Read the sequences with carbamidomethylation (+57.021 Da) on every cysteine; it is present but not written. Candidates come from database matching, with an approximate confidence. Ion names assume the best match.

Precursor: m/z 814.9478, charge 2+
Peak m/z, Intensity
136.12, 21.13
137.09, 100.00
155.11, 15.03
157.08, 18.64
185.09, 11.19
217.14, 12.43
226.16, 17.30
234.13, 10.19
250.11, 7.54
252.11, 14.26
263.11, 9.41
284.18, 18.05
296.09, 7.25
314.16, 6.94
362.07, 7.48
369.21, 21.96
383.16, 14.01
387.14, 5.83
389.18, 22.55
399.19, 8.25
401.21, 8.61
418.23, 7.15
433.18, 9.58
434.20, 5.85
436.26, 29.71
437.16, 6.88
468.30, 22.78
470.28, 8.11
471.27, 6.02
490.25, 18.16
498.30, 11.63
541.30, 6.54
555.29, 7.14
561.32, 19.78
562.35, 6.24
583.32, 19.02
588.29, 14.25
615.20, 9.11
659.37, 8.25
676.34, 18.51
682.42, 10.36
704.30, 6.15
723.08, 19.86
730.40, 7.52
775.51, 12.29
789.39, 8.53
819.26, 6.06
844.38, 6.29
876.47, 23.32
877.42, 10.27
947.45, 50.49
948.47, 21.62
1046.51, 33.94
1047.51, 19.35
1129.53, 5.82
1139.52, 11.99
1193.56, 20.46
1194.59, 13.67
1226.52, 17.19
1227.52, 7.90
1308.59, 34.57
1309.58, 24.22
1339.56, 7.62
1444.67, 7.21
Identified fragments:
| m/z | ion |
|---|---|
| 155.11 | y1 +K[Label:13C(6)15N(2)] |
| 226.16 | y2 +A |
| 389.18 | y3 +Y |
| 490.25 | y4 +T |
| 561.32 | y5 +A |
| 676.34 | y6 +D |
| 789.39 | y7 +I |
| 876.47 | y8 +S |
| 947.45 | y9 +A |
| 1046.51 | y10 +V |
| 1193.56 | y11 +F |
| 1308.59 | y12 +D |
| 1444.67 | y13 +K[Label:13C(6)15N(2)] |
| 723.08 | y13++ |
| 185.09 | b2 +AL |
| 436.26 | b4 +K[Label:13C(6)15N(2)]D |
| 583.32 | b5 +F |
| 682.42 | b6 +V |
| 1139.52 | b11 |
| 137.09 | y1-H2O |
| 659.37 | y6-NH3 |
| 588.29 | y11-H2O++ |
| 418.23 | b4-H2O |
| 157.08 | a2 |
| 555.29 | a5 |
| 136.12 | immonium Y |
| 437.16 | b4 iso1 |
| 562.35 | y5 iso1 |
| 877.42 | y8 iso1 |
| 948.47 | y9 iso1 |
| 1047.51 | y10 iso1 |
| 1194.59 | y11 iso1 |
| 1309.58 | y12 iso1 |
Best candidate: ALK[Label:13C(6)15N(2)]DFVASIDATYAK[Label:13C(6)15N(2)] (confidence 0.99)
Mods: a heavy SILAC label on K3 and a heavy SILAC label on K15
Chemical formula: C62[13C]12H117N13[15N]4O23
Theoretical neutral mass: 1627.8792 Da
Matched intensity: 68%
Backbone bonds with an ion: 13 of 14
Source protein: DNA replication licensing factor MCM3 (MCM3, P25205)
Neutral mass: 1627.881 Da

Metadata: The origin of the sample is Homo sapiens. Acquired on Orbitrap Fusion. Low-resolution MS/MS; allow 0.5 m/z on fragment masses.